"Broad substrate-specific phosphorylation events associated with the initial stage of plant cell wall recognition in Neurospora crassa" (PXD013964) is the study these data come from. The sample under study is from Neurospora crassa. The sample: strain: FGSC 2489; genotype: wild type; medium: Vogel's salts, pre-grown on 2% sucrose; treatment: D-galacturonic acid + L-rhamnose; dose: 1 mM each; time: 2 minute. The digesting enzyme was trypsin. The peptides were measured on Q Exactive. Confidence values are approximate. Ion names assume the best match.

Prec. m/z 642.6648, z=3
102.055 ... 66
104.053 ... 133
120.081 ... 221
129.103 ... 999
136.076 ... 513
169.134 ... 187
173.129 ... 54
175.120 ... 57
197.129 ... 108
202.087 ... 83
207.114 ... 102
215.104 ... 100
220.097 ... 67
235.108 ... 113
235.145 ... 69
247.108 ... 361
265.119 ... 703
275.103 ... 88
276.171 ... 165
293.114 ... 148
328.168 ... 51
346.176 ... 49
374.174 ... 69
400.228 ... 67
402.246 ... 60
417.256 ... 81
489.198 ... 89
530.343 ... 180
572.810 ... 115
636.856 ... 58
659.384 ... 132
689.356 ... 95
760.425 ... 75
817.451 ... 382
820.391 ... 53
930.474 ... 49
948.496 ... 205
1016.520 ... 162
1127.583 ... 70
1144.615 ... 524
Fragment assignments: 417.256 y3; 530.343 y4; 659.384 y5; 760.425 y6; 817.451 y7; 948.496 y8; 1144.615 y10; 572.810 y10^2; 636.856 y11^2; 293.114 b2; 129.103 y1-H2O; 400.228 y3-NH3; 930.474 y8-H2O; 1127.583 y10-NH3; 275.103 b2-H2O; 374.174 b3-H2O; 489.198 b4-H2O; 102.055 a1; 265.119 a2; 169.134 PV-CO internal; 197.129 PV internal; 215.104 VD internal; 276.171 FK internal; 328.168 PVM internal; 104.053 M immonium; 120.081 F immonium; 136.076 Y immonium
Suggested sequence: EYVDFKPVMGTELNRK
Probability correct: 99%
Also possible: n/a
Modifications: none | Mass error: +0.5 ppm | Source protein: 4-amino-5-hydroxymethyl-2-methylpyrimidine phosphate synthase (nmt-1, A7UXC1) | Protein's organism: Neurospora crassa | Order taken from the database: E1-Y2, V3-F5, P7-V8, N14-K16